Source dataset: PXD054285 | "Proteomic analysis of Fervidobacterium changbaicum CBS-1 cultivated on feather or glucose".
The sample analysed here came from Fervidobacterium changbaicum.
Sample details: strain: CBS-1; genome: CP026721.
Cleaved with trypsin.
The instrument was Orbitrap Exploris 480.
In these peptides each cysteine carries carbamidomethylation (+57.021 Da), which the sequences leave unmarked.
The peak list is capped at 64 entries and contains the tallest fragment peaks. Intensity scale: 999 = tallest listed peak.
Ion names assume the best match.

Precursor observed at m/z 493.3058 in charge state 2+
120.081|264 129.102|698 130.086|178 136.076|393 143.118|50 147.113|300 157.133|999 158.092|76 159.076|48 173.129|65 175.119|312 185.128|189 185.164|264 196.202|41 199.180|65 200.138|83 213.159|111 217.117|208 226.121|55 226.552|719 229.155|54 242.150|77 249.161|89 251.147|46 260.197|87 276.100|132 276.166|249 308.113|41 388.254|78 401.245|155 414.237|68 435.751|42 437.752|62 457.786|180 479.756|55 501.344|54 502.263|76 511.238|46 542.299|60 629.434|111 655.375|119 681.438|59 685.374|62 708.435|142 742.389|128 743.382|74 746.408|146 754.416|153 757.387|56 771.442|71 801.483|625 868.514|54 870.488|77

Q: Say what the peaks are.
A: {"y1": 147.113, "y2": 260.197, "y3": 388.254, "y4": 501.344, "y5": 629.434, "y7": 801.483, "y7 2+": 401.245, "y8 2+": 457.786, "b2": 185.128, "b3": 242.150, "y1-H2O": 129.102, "y1-NH3": 130.086, "a2": 157.133, "internal-IGDK": 414.237}

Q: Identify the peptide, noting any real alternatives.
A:
- AIGDKIQIK - 99%

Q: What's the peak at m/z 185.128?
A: Peak at m/z 185.128, assigned b2: the first 2 residues (AI), charge 1+.

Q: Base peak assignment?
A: m/z 157.133: a2, the first 2 residues (AI), charge 1+, minus CO.

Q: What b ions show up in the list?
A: b2 and b3.